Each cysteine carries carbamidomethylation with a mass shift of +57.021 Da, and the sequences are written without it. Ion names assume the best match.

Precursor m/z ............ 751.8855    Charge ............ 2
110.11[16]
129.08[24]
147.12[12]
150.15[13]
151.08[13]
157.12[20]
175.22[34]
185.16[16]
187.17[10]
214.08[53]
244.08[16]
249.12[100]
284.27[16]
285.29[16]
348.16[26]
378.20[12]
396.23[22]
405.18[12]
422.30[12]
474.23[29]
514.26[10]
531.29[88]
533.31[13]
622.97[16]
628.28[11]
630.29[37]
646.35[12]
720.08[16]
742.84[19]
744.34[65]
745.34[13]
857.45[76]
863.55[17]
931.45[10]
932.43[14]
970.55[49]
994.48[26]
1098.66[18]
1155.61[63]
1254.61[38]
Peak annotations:
m/z 175.22: y(1)
m/z 474.23: y(4)
m/z 531.29: y(5)
m/z 630.29: y(6)
m/z 744.34: y(7)
m/z 857.45: y(8)
m/z 970.55: y(9)
m/z 1098.66: y(10)
m/z 1155.61: y(11)
m/z 1254.61: y(12)
m/z 249.12: b(2)
m/z 348.16: b(3)
m/z 405.18: b(4)
m/z 533.31: b(5)
m/z 646.35: b(6)
m/z 157.12: y(1)-18
m/z 514.26: y(5)-17
m/z 628.28: b(6)-18
m/z 742.84: parent-18^2
m/z 745.34: y(7) 13C
ID: TM[Oxidation]VGQLLNVGPSDR
Chance of being right: 0.99
Mods: oxidation on M2
Chemical formula: C62H107N19O22S
Monoisotopic mass: 1501.7559 Da
Precursor mass error: +0.4 ppm
Matched intensity: 68%
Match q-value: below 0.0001
Measured neutral mass: 1501.756 Da

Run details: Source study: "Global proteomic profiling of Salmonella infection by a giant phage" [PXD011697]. The sample derives from Salmonella phage SPN3US. The sample: material: cells; medium: M9CA medium with glucose. Proteins were cut into peptides with trypsin. The data come from Orbitrap Fusion Lumos. Low-resolution MS/MS; allow 0.5 m/z on fragment masses.